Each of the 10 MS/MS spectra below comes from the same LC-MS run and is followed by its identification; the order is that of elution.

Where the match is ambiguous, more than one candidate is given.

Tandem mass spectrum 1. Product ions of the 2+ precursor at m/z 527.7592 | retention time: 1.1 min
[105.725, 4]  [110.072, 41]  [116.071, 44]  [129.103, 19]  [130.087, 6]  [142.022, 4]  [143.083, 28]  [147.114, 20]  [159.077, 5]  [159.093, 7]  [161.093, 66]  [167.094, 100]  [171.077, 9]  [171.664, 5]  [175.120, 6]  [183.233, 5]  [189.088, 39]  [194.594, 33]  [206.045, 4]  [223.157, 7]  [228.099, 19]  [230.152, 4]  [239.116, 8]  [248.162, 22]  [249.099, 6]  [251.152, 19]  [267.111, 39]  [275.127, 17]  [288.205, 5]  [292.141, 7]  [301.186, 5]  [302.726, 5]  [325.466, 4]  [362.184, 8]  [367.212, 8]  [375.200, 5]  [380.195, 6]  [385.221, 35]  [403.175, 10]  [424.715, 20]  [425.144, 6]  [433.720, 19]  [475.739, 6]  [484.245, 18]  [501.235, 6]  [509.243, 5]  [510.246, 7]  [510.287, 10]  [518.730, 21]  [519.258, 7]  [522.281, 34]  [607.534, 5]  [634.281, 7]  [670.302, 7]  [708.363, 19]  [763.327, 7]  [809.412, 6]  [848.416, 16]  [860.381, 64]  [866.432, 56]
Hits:
  STGTWHHTK	99%
Precursor mass error: +4.4 ppm
Peak assignments:
147.114 y1+
248.162 y2+
385.221 y3+
522.281 y4+
708.363 y5+
809.412 y6+
866.432 y7+
433.720 y7++
484.245 y8++
189.088 b2+
670.302 b6+
129.103 y1-H2O+
130.087 y1-NH3+
230.152 y2-H2O+
367.212 y3-H2O+
848.416 y7-H2O+
424.715 y7-H2O++
171.077 b2-H2O+
228.099 b3-H2O+
161.093 a2+
159.077 int TG
239.116 int HT
275.127 int HH
110.072 imm(H)
159.093 imm(W)

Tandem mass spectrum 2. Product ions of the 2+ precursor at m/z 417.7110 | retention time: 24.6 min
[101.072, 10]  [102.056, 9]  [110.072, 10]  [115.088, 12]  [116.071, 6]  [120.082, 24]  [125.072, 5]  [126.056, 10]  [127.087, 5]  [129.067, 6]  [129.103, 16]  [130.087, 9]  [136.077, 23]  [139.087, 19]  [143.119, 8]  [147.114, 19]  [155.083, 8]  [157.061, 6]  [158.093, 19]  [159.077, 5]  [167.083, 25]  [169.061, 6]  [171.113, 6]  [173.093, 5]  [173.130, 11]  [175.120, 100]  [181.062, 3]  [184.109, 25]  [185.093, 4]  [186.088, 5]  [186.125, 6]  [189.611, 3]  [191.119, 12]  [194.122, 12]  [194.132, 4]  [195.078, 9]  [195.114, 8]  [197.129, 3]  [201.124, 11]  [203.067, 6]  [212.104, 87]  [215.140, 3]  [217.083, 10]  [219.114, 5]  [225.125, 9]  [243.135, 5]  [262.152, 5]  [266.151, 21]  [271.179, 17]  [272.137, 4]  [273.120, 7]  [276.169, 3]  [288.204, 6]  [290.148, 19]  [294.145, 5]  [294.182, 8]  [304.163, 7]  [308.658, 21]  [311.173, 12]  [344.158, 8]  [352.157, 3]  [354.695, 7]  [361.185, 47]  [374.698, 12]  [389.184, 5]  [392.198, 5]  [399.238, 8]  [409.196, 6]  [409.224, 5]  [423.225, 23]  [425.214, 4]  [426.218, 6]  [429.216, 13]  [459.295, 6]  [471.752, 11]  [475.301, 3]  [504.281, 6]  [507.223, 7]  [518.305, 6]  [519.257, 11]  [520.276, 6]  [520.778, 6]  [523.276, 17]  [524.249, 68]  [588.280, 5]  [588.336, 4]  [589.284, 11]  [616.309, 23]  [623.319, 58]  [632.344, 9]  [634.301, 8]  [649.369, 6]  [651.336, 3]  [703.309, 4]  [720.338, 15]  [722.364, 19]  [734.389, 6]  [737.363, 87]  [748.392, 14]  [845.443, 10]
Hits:
  PNVYAN(deam)R	99%
Precursor mass error: +5.1 ppm
Peak assignments:
175.120 y1+
290.148 y2+
361.185 y3+
524.249 y4+
623.319 y5+
737.363 y6+
212.104 b2+
311.173 b3+
158.093 y1-NH3+
272.137 y2-H2O+
273.120 y2-NH3+
344.158 y3-NH3+
507.223 y4-NH3+
720.338 y6-NH3+
195.078 b2-NH3+
294.145 b3-NH3+
184.109 a2+
409.196 parent-NH3++
136.077 imm(Y)

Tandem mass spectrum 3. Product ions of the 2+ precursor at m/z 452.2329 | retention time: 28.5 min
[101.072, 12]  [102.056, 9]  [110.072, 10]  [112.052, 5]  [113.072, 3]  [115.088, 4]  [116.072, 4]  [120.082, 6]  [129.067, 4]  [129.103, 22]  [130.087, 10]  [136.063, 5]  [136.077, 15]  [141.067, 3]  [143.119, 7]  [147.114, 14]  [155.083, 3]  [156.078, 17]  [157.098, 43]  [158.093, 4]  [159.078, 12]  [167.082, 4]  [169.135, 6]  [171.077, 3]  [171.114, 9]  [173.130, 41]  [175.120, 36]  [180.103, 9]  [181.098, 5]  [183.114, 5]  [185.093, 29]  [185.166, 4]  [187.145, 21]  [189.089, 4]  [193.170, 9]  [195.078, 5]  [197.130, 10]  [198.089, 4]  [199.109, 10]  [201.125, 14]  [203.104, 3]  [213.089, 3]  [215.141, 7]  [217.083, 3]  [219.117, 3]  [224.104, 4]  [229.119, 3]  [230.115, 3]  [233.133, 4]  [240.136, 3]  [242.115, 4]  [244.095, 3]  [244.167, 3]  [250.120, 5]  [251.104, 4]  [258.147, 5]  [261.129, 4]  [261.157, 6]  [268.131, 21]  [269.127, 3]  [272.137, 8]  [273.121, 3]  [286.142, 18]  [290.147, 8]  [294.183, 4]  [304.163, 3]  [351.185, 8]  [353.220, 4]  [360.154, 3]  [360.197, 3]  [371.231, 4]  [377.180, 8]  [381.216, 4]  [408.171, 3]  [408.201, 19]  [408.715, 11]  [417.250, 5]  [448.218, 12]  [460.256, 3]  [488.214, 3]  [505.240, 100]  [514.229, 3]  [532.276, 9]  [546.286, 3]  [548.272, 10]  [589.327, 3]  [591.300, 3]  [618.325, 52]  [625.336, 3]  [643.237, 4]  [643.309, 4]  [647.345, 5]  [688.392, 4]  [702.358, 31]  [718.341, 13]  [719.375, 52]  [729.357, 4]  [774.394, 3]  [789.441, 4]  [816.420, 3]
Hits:
  SPTLGASN(deam)R	99%
Precursor mass error: +6.1 ppm
Peak assignments:
175.120 y1+
290.147 y2+
377.180 y3+
448.218 y4+
505.240 y5+
618.325 y6+
719.375 y7+
816.420 y8+
408.715 y8++
185.093 b2+
286.142 b3+
158.093 y1-NH3+
272.137 y2-H2O+
273.121 y2-NH3+
360.154 y3-NH3+
488.214 y5-NH3+
351.185 y7-H2O++
167.082 b2-H2O+
268.131 b3-H2O+
381.216 b4-H2O+
157.098 a2+
258.147 a3+
101.072 int GA-CO
129.067 int GA
141.067 int AS-H2O
143.119 int LG-CO
159.078 int AS
171.114 int LG
181.098 int PT-H2O
187.145 int TL-CO
197.130 int TL-H2O
199.109 int PT
215.141 int TL

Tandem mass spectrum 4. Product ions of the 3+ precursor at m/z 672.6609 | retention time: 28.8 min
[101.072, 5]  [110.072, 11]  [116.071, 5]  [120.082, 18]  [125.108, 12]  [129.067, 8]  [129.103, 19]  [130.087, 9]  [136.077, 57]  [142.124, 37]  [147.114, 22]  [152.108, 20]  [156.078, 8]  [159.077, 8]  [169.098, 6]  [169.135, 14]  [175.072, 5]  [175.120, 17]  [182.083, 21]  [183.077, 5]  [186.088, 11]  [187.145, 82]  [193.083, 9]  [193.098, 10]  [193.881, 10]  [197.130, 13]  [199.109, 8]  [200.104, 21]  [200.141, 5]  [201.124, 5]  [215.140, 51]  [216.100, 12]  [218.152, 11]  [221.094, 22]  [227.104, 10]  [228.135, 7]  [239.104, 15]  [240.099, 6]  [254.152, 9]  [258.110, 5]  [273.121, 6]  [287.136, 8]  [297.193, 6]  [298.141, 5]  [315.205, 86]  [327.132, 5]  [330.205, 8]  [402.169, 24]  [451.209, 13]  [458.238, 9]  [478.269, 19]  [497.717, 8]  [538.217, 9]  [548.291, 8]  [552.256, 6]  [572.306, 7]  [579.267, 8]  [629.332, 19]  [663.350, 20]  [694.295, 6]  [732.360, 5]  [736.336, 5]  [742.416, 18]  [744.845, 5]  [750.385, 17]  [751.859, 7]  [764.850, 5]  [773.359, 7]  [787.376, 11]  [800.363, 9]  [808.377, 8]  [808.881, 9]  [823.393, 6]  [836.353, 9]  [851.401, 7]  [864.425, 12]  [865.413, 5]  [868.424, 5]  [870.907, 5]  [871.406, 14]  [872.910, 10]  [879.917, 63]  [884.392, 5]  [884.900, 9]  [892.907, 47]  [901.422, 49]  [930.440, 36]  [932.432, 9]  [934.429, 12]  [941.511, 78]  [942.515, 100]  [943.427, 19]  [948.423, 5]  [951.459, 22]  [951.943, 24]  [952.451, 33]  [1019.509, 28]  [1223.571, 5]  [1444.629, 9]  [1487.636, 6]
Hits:
  LTGGAAGHQDRSN(deam)SGQYPAK	85%
  LTGGAAGHQ(deam)DRSNSGQYPAK	15%
These differ only in where the modification sits.
Precursor mass error: +7.5 ppm
Peak assignments (top candidate):
147.114 y1+
218.152 y2+
315.205 y3+
478.269 y4+
663.350 y6+
750.385 y7+
865.413 y8+
952.451 y9+
1223.571 y11+
744.845 y13++
773.359 y14++
808.881 y15++
872.910 y17++
901.422 y18++
951.943 y19++
215.140 b2+
129.103 y1-H2O+
130.087 y1-NH3+
200.141 y2-H2O+
201.124 y2-NH3+
297.193 y3-H2O+
934.429 y9-H2O+
736.336 y13-NH3++
764.850 y14-NH3++
800.363 y15-NH3++
892.907 y18-NH3++
943.427 y19-NH3++
197.130 b2-H2O+
254.152 b3-H2O+
187.145 a2+
129.067 int GA
159.077 int TG
169.098 int PA
186.088 int GQ
200.104 int GAA
216.100 int TGG
273.121 int SGQ
287.136 int TGGA
101.072 imm(Q)
110.072 imm(H)
136.077 imm(Y)

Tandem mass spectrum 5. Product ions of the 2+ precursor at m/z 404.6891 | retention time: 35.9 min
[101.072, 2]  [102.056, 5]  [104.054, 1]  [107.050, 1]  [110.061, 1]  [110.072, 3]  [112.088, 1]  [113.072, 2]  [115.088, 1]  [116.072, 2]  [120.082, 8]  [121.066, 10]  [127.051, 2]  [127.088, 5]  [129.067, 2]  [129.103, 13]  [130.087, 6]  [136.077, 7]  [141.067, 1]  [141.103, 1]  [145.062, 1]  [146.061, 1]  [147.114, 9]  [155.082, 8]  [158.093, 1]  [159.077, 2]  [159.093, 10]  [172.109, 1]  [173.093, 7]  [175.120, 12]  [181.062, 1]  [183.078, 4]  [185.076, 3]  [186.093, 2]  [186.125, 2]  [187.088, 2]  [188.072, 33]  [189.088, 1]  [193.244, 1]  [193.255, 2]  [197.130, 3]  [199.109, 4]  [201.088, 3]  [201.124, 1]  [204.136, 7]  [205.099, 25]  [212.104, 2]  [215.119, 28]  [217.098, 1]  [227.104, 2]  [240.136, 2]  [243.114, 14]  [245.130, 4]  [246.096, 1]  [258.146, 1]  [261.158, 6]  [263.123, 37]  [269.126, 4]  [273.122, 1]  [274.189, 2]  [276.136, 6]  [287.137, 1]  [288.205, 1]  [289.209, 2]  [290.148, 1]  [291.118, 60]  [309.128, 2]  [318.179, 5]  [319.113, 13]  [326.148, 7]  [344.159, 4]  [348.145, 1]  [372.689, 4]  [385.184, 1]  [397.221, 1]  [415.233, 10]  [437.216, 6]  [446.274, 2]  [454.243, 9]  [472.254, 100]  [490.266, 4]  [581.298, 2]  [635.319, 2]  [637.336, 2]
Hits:
  (ac)-MYGPGGGK	99%
Precursor mass error: +6.3 ppm
Peak assignments:
147.114 y1+
204.136 y2+
261.158 y3+
318.179 y4+
415.233 y5+
472.254 y6+
635.319 y7+
129.103 y1-H2O+
130.087 y1-NH3+
186.125 y2-H2O+
319.113 b2-H2O+
309.128 a2+
212.104 int GPG
269.126 int GPGG
104.054 imm(M)
136.077 imm(Y)

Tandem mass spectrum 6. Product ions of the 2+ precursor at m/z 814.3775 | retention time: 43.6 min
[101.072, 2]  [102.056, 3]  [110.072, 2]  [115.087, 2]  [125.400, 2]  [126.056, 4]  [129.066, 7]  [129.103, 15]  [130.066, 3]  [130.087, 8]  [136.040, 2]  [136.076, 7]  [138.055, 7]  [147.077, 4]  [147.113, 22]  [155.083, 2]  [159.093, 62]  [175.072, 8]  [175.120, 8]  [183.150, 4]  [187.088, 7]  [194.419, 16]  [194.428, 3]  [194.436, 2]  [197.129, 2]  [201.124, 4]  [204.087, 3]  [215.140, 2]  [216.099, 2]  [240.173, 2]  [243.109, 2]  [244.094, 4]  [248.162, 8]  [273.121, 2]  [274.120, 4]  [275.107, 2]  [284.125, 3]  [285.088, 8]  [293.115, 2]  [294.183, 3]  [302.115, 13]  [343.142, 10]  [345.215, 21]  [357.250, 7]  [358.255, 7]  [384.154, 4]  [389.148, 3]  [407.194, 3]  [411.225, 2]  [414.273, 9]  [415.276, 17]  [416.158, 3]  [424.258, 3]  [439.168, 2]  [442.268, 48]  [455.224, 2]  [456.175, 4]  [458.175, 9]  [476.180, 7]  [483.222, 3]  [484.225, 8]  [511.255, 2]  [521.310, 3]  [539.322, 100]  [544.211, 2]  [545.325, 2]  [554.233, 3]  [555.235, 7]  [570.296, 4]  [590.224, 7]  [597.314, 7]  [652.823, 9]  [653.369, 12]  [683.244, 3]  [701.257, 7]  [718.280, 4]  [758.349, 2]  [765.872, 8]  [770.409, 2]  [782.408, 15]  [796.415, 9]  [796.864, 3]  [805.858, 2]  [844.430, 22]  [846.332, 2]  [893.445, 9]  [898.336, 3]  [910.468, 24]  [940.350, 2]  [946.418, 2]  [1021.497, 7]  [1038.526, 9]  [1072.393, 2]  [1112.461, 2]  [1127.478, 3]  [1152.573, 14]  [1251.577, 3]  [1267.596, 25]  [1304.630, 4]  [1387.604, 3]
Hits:
  SSWDNQQENPPPTK	99%
Precursor mass error: +8.0 ppm
Peak assignments:
147.113 y1+
248.162 y2+
345.215 y3+
442.268 y4+
539.322 y5+
653.369 y6+
782.408 y7+
910.468 y8+
1038.526 y9+
1152.573 y10+
1267.596 y11+
175.072 b2+
476.180 b4+
590.224 b5+
718.280 b6+
129.103 y1-H2O+
130.087 y1-NH3+
424.258 y4-H2O+
521.310 y5-H2O+
893.445 y8-NH3+
1021.497 y9-NH3+
511.255 y9-NH3++
343.142 b3-H2O+
701.257 b6-NH3+
1072.393 b9-NH3+
147.077 a2+
805.858 parent-NH3++
216.099 int EN-CO
243.109 int NQ
244.094 int EN
274.120 int SW
302.115 int WD
389.148 int SWD
416.158 int WDN
101.072 imm(Q)
102.056 imm(E)
159.093 imm(W)

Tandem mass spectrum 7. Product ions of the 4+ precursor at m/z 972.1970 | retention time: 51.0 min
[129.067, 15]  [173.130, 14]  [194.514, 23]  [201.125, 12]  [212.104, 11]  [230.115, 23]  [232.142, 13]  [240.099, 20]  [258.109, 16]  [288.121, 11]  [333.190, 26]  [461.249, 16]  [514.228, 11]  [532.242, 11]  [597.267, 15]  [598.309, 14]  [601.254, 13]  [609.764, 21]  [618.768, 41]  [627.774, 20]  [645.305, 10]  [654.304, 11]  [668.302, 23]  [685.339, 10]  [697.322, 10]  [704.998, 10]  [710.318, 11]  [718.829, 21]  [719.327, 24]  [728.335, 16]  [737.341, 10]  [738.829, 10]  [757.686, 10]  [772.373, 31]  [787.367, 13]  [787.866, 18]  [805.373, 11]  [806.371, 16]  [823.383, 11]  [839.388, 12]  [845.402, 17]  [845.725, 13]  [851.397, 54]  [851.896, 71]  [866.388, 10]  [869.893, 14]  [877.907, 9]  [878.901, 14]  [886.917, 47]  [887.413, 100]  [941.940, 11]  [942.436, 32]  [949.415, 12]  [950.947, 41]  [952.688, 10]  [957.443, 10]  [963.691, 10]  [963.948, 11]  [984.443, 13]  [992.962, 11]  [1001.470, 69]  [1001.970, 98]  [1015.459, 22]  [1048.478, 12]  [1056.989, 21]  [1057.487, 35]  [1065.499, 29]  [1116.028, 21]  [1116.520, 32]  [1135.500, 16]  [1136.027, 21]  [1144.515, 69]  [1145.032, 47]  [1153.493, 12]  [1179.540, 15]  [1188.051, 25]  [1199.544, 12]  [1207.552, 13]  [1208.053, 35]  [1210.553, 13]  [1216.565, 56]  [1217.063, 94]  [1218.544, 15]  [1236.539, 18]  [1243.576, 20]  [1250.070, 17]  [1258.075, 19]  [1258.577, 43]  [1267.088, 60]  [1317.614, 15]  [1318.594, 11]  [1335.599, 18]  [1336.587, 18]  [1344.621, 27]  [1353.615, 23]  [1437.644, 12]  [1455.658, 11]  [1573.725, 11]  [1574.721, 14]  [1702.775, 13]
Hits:
  EQDRAHQ(deam)TGETVTGSGTQTQAGATQTVEQDSSHQTGR	98%
Precursor mass error: +5.0 ppm
Peak assignments:
232.142 y2+
333.190 y3+
461.249 y4+
598.309 y5+
685.339 y6+
772.373 y7+
1015.459 y9+
1144.515 y10+
1243.576 y11+
1344.621 y12+
1573.725 y14+
787.367 y14++
851.397 y16++
886.917 y17++
950.947 y18++
1001.470 y19++
1065.499 y20++
1116.028 y21++
1188.051 y23++
1216.565 y24++
1267.088 y25++
258.109 b2+
737.341 b6+
866.388 b7+
1153.493 b10+
627.774 b11++
1353.615 b12+
878.901 b17++
1057.487 b20++
1207.552 b24++
805.373 b24+++
1455.658 y13-NH3+
728.335 y13-NH3++
877.907 y17-H2O++
941.940 y18-H2O++
942.436 y18-NH3++
992.962 y19-NH3++
1056.989 y20-NH3++
1136.027 y22-NH3++
1179.540 y23-NH3++
1208.053 y24-NH3++
1258.075 y25-H2O++
1258.577 y25-NH3++
240.099 b2-H2O+
719.327 b6-H2O+
949.415 b8-H2O+
1236.539 b11-H2O+
618.768 b11-H2O++
1335.599 b12-H2O+
1336.587 b12-NH3+
1437.644 b13-NH3+
718.829 b13-H2O++
869.893 b17-H2O++
984.443 b19-H2O++
1048.478 b20-H2O++
230.115 a2+
129.067 int AG
173.130 int TV-CO
201.125 int TV
288.121 int Q(deam)TG
787.866 y14++ M+1
851.896 y16++ M+1
887.413 y17++ M+1
1001.970 y19++ M+1
1116.520 y21++ M+1
1217.063 y24++ M+1
1574.721 y14+ M+1

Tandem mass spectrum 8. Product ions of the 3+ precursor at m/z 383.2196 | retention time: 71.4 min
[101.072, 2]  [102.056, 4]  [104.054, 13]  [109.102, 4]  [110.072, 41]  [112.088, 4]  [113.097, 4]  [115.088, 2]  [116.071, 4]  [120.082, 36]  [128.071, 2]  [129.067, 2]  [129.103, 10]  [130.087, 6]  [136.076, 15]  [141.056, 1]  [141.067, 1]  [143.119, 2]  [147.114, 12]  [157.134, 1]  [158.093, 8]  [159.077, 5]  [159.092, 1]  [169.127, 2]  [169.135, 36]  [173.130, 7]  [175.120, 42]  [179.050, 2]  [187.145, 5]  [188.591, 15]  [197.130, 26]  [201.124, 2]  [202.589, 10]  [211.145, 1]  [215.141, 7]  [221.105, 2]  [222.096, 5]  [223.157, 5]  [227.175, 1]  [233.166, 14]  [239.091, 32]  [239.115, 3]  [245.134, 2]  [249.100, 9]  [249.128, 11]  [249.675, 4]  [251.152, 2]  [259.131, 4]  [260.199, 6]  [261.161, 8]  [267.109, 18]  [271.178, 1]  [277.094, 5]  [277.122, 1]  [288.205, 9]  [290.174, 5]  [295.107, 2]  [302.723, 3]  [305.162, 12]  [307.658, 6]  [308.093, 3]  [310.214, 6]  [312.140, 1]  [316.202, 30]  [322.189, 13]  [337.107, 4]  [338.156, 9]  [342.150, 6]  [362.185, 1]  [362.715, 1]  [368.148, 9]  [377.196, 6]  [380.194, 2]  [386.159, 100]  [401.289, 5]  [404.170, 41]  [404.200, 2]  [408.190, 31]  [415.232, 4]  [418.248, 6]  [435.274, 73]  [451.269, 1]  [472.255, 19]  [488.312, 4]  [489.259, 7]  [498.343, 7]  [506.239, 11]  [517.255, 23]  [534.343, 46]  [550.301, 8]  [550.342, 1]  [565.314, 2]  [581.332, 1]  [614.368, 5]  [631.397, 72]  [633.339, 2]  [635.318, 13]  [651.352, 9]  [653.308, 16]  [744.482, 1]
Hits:
  HEHLPVLFR	99%
Precursor mass error: +6.2 ppm
Peak assignments:
175.120 y1+
322.189 y2+
435.274 y3+
534.343 y4+
631.397 y5+
316.202 y5++
744.482 y6+
267.109 b2+
404.170 b3+
202.589 b3++
517.255 b4+
259.131 b4++
307.658 b5++
158.093 y1-NH3+
305.162 y2-NH3+
418.248 y3-NH3+
614.368 y5-NH3+
249.100 b2-H2O+
386.159 b3-H2O+
239.115 a2+
489.259 a4+
169.135 int PV-CO
197.130 int PV
211.145 int LP
223.157 int HL-CO
233.166 int LF-CO
251.152 int HL
261.161 int LF
310.214 int LPV
362.185 int EHL-H2O
380.194 int EHL
102.056 imm(E)
110.072 imm(H)
112.088 imm(R-NH3)
120.082 imm(F)

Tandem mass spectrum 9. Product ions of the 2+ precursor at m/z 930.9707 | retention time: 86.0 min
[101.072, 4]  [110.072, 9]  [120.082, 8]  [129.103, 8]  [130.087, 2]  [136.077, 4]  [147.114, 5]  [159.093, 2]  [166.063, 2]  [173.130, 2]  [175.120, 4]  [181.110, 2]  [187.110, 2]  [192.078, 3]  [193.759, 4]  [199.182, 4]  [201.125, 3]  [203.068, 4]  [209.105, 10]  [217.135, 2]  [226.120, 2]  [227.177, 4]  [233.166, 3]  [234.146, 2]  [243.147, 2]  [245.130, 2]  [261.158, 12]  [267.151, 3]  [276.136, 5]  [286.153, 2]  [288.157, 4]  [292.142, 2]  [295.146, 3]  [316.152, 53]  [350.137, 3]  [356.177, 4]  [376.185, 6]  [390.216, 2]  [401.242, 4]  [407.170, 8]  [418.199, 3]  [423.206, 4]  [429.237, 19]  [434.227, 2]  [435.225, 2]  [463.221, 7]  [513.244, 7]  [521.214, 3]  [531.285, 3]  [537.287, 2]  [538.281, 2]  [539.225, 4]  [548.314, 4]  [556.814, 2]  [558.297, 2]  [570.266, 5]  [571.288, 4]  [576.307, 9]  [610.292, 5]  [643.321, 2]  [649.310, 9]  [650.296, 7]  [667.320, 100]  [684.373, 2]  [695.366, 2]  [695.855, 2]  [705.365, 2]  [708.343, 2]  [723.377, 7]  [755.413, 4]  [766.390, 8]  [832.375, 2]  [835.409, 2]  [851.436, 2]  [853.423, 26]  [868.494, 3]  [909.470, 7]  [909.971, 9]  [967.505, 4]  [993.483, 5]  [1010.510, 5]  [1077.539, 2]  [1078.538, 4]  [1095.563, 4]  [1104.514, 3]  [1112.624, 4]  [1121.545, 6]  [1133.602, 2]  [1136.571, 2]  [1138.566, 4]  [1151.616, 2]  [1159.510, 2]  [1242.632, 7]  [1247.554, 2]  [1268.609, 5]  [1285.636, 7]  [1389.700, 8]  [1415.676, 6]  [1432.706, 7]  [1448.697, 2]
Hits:
  SDIIFFQR(cit)SVPGHDNK	99%
Precursor mass error: +5.5 ppm
Peak assignments:
147.114 y1+
261.158 y2+
376.185 y3+
513.244 y4+
570.266 y5+
667.320 y6+
766.390 y7+
853.423 y8+
1010.510 y9+
1138.566 y10+
1285.636 y11+
643.321 y11++
1432.706 y12+
203.068 b2+
316.152 b3+
429.237 b4+
576.307 b5+
723.377 b6+
851.436 b7+
1095.563 b9+
129.103 y1-H2O+
130.087 y1-NH3+
243.147 y2-H2O+
649.310 y6-H2O+
650.296 y6-NH3+
835.409 y8-H2O+
993.483 y9-NH3+
1121.545 y10-NH3+
1268.609 y11-NH3+
1415.676 y12-NH3+
708.343 y12-NH3++
558.297 b5-H2O+
705.365 b6-H2O+
1077.539 b9-H2O+
288.157 a3+
401.242 a4+
548.314 a5+
187.110 int SV
199.182 int II-CO
227.177 int II
267.151 int FF-CO
276.136 int FQ
286.153 int QR(cit)
292.142 int PGH
295.146 int FF
407.170 int PGHD
423.206 int FFQ
521.214 int PGHDN
101.072 imm(Q)
110.072 imm(H)
120.082 imm(F)

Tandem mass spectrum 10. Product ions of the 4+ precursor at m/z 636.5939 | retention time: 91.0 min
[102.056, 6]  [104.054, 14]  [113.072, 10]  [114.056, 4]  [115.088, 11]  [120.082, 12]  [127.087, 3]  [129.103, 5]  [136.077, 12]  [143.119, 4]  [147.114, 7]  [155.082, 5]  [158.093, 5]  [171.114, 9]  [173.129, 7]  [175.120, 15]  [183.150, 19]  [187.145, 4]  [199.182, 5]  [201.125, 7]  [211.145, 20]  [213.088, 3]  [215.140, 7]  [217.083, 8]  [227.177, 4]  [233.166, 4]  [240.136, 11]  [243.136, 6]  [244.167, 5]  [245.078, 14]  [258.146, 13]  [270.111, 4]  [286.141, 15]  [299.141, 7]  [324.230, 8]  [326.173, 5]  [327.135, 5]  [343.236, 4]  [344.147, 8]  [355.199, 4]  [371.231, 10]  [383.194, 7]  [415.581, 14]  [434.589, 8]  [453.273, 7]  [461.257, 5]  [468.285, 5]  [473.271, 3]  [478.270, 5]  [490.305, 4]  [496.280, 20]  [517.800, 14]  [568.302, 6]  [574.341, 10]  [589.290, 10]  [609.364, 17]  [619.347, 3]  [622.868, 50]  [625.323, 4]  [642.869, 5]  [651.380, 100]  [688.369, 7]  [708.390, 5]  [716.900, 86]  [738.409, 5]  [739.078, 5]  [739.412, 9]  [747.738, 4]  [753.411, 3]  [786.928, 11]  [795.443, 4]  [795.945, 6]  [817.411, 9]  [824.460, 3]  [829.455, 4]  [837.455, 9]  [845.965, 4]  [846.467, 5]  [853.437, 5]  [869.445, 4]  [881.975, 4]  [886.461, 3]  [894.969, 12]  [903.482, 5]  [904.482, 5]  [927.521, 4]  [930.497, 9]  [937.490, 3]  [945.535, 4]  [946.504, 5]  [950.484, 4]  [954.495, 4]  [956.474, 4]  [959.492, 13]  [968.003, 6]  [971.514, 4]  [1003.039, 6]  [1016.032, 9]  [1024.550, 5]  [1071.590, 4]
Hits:
  IGDPLLEDTR(cit)MGPLINRPHLER	99%
Precursor mass error: +5.5 ppm
Peak assignments:
175.120 y1+
461.257 y7++
517.800 y8++
574.341 y9++
622.868 y10++
415.581 y10+++
651.380 y11++
434.589 y11+++
716.900 y12++
478.270 y12+++
795.443 y13++
845.965 y14++
903.482 y15++
968.003 y16++
1024.550 y17++
753.411 y19+++
171.114 b2+
286.141 b3+
383.194 b4+
496.280 b5+
609.364 b6+
738.409 b7+
853.437 b8+
158.093 y1-NH3+
904.482 y7-NH3+
642.869 y11-NH3++
708.390 y12-NH3++
786.928 y13-NH3++
837.455 y14-NH3++
894.969 y15-NH3++
959.492 y16-NH3++
1016.032 y17-NH3++
143.119 a2+
258.146 a3+
355.199 a4+
468.285 a5+
127.087 int GP-CO
155.082 int GP
183.150 int PL-CO
199.182 int LL-CO
211.145 int PL
213.088 int DP
215.140 int LE-CO
217.083 int DT
227.177 int LL
243.136 int LE
245.078 int ED
270.111 int GDP
324.230 int PLL
326.173 int DPL
453.273 int PLLE
568.302 int PLLED
102.056 imm(E)
104.054 imm(M)
795.945 y13++ M+1
846.467 y14++ M+1

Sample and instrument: The biological material was derived from Homo sapiens. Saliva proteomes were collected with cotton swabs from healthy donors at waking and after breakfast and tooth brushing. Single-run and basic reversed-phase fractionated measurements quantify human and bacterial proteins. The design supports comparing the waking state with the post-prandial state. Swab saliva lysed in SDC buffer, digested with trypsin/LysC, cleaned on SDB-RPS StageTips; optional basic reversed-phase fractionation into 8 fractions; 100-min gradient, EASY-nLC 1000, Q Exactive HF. The digesting enzyme was trypsin. Fragment ions were generated by HCD.